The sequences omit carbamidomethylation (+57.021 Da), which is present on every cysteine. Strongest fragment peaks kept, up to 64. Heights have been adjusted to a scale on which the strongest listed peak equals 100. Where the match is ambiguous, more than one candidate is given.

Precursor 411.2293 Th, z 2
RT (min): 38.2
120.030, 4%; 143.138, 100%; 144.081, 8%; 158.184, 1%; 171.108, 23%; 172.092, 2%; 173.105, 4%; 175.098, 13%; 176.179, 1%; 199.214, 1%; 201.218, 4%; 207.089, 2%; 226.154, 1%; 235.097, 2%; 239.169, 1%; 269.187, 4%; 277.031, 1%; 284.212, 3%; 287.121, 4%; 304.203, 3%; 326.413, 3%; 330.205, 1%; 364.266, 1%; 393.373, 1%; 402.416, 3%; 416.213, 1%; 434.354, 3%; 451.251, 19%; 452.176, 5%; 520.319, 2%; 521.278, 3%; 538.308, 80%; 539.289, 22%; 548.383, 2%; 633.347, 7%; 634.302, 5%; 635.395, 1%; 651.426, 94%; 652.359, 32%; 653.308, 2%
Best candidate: GILSFER (low, 60%)
Peaks accounted for: [(633.347, "y5-H2O")]

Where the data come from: Conditions of this sample: run type: standard. Fragmentation | HCD. These are synthetic peptides, not a digest.